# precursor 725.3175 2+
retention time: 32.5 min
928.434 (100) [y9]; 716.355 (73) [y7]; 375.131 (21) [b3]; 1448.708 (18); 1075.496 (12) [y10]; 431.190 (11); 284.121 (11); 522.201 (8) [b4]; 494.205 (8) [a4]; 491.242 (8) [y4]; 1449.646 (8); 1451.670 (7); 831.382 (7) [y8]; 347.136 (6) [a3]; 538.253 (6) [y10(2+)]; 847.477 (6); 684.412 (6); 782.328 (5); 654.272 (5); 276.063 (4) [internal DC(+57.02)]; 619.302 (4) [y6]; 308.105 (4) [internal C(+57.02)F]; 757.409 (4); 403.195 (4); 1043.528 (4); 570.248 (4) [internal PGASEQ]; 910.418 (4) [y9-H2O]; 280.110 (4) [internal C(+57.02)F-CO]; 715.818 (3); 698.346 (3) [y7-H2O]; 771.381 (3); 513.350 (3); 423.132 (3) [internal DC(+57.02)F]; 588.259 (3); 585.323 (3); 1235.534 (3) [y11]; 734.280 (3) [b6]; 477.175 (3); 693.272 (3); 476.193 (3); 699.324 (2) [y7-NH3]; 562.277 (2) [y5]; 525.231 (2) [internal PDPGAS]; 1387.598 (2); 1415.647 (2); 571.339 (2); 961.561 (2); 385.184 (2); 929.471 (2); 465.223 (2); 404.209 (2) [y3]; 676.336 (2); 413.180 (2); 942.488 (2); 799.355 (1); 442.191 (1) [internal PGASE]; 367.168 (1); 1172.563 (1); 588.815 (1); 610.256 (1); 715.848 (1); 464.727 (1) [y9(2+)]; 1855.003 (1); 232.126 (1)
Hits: {"VDC(+57.02)FPDPGASEQK": "99%"}
Formula: C61H92N16O23S | Calculated monoisotopic mass: 1448.6242 Da | Explained intensity: 68% | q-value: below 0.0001 | Observed mass: 1448.620 Da

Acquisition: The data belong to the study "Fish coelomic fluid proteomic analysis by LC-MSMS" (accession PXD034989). Digestion protease: trypsin. Instrument of acquisition: timsTOF Pro.